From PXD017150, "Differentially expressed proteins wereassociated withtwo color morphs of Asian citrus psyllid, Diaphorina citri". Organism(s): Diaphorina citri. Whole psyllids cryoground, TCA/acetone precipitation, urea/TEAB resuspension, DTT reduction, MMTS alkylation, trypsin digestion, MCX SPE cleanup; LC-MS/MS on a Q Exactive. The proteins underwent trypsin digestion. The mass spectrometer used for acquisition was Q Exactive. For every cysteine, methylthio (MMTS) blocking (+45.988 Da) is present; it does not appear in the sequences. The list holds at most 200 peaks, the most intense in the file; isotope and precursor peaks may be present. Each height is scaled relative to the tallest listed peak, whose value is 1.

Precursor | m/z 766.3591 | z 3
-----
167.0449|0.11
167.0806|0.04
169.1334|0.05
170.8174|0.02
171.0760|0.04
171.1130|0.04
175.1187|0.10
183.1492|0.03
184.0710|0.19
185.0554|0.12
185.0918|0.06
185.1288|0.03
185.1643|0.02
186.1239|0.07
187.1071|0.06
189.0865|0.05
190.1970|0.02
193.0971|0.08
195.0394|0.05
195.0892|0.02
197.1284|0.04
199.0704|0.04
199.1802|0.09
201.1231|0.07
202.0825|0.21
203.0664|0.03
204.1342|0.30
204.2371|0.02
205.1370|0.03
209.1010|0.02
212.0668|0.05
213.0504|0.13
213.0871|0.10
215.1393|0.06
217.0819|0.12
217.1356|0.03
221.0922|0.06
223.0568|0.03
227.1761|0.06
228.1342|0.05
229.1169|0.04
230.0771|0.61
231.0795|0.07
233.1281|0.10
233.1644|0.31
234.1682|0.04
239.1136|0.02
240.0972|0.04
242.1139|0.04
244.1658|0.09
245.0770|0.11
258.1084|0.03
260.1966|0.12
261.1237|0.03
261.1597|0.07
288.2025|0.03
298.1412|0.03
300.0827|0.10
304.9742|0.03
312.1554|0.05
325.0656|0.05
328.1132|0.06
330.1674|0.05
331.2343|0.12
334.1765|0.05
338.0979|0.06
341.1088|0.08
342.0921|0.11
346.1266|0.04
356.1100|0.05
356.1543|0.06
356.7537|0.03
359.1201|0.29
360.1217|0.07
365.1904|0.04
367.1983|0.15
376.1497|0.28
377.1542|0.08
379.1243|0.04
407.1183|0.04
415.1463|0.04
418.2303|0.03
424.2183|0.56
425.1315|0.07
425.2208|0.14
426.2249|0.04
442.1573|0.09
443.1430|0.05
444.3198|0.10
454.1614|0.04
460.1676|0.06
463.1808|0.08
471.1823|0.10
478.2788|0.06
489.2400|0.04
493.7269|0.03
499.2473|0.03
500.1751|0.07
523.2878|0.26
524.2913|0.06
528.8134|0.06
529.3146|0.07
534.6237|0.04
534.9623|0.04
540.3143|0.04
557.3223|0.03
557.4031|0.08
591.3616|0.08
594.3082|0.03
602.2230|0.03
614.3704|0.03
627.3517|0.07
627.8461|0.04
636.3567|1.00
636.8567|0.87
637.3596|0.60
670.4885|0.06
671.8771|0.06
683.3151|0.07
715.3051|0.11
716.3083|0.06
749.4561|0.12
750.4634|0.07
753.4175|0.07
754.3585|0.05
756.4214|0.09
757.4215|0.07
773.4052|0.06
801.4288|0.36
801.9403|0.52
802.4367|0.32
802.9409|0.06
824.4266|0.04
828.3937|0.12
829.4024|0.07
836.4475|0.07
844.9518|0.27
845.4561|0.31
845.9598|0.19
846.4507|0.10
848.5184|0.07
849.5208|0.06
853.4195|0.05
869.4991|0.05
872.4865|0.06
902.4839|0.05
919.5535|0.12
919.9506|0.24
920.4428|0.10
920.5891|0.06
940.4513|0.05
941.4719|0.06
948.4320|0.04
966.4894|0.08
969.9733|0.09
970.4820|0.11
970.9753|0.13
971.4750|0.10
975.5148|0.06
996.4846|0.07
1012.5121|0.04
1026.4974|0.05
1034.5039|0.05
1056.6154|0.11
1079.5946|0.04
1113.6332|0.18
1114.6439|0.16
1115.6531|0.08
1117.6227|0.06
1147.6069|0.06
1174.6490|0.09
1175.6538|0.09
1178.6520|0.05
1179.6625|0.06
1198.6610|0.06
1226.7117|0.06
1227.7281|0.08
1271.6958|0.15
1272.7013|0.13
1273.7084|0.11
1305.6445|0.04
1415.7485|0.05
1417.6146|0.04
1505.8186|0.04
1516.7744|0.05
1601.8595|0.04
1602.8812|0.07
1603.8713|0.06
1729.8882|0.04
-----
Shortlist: {"NDETCSPYDLGHAVLLVGYGK": 0.99}
Modifications: only the fixed ones
Chemical formula: C100H153N25O33S2
Monoisotopic mass: 2296.0504 Da
Mass error: +2.2 ppm
Order not shown by the fragments: N1-D2, P7-D9, G20-K21
Assigned peaks: 186.1239: y2-H2O, 187.1071: y2-NH3, 202.0825: a2, 204.1342: y2, 205.1370: y2 isotope, 212.0668: b2-H2O, 213.0504: b2-NH3, 230.0771: b2, 231.0795: b2 isotope, 328.1132: int(DET-H2O), 341.1088: b3-H2O, 342.0921: b3-NH3, 346.1266: int(DET), 359.1201: b3, 360.1217: b3 isotope, 365.1904: int(GHAV), 367.1983: y3, 376.1497: int(PYD), 377.1542: int(PYD) isotope, 424.2183: y4, 425.2208: y4 isotope, 426.2249: y4 2nd isotope, 442.1573: b4-H2O, 443.1430: b4-NH3, 460.1676: b4, 463.1808: int(SPYD), 523.2878: y5, 524.2913: y5 isotope, 528.8134: y10^2, 529.3146: y10^2 isotope, 557.3223: y11^2, 683.3151: int(PYDLGH), 749.4561: y7, 750.4634: y7 isotope, 801.4288: y15^2, 836.4475: y16-NH3^2, 844.9518: y16^2, 845.4561: y16^2 isotope, 845.9598: y16^2 2nd isotope, 848.5184: y8, 849.5208: y8 isotope, 919.5535: y9, 969.9733: y18^2, 970.4820: y18^2 isotope, 970.9753: y18^2 2nd isotope, 971.4750: y18^2 3rd isotope, 1034.5039: y19^2, 1056.6154: y10, 1113.6332: y11, 1114.6439: y11 isotope, 1115.6531: y11 2nd isotope, 1226.7117: y12, 1601.8595: y15
Probable co-eluting peptide: GYLTDILPIQVGDK, charge 2, m/z 766.42; its peaks: 221.0922: b2, 334.1765: b3, 418.2303: y4, 756.4214: y7, 1198.6610: y11